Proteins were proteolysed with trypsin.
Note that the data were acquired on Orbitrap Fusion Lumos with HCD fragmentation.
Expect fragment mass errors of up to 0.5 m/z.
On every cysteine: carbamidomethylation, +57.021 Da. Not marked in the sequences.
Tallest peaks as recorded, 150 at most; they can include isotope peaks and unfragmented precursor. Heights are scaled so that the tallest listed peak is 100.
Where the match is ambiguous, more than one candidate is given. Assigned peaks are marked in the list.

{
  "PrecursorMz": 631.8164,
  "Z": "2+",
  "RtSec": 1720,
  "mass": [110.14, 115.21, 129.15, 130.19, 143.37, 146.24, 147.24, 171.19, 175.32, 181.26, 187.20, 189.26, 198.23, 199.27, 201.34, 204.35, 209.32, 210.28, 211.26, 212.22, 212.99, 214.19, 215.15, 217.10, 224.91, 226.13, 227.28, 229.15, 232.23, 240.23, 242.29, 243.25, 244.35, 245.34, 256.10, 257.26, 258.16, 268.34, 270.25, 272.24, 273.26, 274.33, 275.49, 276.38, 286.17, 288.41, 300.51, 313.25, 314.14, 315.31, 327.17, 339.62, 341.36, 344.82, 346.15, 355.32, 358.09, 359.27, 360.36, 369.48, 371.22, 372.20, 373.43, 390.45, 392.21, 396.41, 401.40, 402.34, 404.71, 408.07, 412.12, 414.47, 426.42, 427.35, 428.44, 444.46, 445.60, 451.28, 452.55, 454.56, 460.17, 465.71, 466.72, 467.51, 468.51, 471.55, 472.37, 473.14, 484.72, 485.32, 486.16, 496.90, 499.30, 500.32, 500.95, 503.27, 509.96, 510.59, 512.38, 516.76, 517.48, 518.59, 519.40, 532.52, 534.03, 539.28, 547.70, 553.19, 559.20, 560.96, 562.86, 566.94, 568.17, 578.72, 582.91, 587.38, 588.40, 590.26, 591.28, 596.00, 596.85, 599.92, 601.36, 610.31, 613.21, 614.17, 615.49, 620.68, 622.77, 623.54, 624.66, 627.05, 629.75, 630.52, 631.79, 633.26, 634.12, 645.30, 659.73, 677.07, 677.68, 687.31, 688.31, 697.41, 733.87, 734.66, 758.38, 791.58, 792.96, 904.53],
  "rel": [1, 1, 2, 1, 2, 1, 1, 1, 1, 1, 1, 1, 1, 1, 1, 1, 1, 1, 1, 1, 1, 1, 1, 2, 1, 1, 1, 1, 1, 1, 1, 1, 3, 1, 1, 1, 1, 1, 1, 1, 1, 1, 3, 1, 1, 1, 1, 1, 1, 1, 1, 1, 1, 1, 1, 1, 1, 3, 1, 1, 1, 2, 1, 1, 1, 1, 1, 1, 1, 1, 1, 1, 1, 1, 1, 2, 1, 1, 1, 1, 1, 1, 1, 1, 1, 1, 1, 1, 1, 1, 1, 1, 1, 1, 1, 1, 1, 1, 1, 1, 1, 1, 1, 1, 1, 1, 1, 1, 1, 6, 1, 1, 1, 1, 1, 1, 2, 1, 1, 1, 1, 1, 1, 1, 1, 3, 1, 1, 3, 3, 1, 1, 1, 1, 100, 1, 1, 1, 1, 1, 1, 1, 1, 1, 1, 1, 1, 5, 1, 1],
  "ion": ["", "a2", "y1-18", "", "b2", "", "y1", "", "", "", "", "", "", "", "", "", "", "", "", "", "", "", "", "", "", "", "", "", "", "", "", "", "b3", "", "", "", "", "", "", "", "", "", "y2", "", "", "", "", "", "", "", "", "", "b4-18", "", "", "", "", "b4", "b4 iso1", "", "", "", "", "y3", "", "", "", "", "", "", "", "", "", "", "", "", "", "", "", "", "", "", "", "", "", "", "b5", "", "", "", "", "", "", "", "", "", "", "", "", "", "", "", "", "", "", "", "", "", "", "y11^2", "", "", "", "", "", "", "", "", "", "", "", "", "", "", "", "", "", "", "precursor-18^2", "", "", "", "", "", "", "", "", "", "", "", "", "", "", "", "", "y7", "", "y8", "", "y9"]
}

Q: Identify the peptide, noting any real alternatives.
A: AATDLGGSAEDKK 0.99

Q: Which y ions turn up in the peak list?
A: y1, y2, y3, y7, y8, y9 and y11.

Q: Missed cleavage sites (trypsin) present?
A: The number of missed sites is 1: after K12.

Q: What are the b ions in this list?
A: b2, b3, b4 and b5.